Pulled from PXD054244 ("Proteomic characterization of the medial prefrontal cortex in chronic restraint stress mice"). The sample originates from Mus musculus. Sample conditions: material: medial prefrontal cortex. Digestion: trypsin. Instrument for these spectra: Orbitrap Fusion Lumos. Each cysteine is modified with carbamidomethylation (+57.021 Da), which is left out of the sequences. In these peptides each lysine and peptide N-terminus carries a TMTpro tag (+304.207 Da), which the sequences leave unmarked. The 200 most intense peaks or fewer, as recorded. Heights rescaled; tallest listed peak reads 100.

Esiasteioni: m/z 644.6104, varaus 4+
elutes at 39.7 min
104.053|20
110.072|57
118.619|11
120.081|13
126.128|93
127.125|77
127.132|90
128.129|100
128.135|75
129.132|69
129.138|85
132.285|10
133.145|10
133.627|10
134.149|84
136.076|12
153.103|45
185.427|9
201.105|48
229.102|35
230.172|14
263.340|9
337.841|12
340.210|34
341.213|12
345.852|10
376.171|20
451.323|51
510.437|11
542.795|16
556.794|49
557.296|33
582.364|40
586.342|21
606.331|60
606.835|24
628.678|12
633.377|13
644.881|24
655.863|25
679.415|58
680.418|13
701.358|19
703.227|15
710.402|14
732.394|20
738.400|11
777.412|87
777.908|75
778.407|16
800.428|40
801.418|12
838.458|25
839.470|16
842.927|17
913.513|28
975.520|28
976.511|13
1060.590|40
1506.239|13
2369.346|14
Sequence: LYEQHHVVQDMLVPMK, 99%
Molecular formula: C104[13C]14H189N25[15N]4O30S2
Calculated monoisotopic mass: 2574.3948 Da
Mass error: +6.9 ppm
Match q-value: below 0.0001
Protein's organism: Mus musculus
Marked peaks: 451.32 y1 | 582.36 y2 | 679.42 y3 | 340.21 y3^2 | 710.40 b3 | 838.46 b4 | 975.52 b5 | 556.79 b6^2 | 606.33 b7^2 | 655.86 b8^2 | 777.41 b10^2 | 842.93 b11^2 | 201.11 internal-PM-CO | 229.10 internal-PM | 104.05 immonium M | 110.07 immonium H | 136.08 immonium Y | 126.13 reporter ion | 127.13 reporter ion | 127.13 reporter ion | 128.13 reporter ion | 128.14 reporter ion | 129.13 reporter ion | 129.14 reporter ion | 133.15 reporter ion | 134.15 reporter ion | 557.30 b6^2 M+1 | 606.84 b7^2 M+1 | 680.42 y3 M+1 | 777.91 b10^2 M+1 | 778.41 b10^2 M+2